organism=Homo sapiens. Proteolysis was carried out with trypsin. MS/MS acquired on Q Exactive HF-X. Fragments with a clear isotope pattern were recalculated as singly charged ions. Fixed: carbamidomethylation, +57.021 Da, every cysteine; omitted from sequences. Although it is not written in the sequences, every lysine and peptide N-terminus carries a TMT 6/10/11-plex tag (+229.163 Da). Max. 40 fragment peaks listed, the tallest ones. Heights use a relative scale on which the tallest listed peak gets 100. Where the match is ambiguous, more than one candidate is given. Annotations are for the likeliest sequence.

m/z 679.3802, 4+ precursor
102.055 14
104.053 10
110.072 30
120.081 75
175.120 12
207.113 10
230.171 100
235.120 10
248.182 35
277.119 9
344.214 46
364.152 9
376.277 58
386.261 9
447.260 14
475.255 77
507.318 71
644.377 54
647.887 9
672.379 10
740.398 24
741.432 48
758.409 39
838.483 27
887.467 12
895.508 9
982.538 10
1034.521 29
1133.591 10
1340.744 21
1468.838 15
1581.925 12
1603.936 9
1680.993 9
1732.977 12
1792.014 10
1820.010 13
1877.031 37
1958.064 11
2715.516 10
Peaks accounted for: 376.28 is y1+, 507.32 is y2+, 644.38 is y3+, 741.43 is y4+, 838.48 is y5+, 895.51 is y6+, 982.54 is y7+, 1468.84 is y9+, 1581.93 is y10+, 1680.99 is y11+, 344.21 is b1+, 475.26 is b2+, 758.41 is b5+, 1034.52 is b7+, 1133.59 is b8+, 1603.94 is b10+, 1732.98 is b11+, 1820.01 is b12+, 1877.03 is b13+, 1792.01 is y12-H2O+, 740.40 is b5-H2O+, 887.47 is b6-H2O+, 447.26 is a2+, 235.12 is int. PH, 277.12 is int. FE, 364.15 is int. SFE, 102.06 is E immonium, 104.05 is M immonium, 110.07 is H immonium, 120.08 is F immonium, 230.17 is intact tag
Suggested sequence: NMPVSFEVIKESGPPHMK
Confidence: high, 99%
Not ruled out: -
Elemental formula: C114[13C]12H203N26[15N]3O32S2 | Theoretical neutral mass: 2713.4904 Da | Error: +0.5 ppm | Matched intensity: 88% | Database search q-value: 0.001 | Protein: Double-stranded RNA-binding protein Staufen homolog 2 (STAU2, Q9NUL3) | Protein positions: 220-237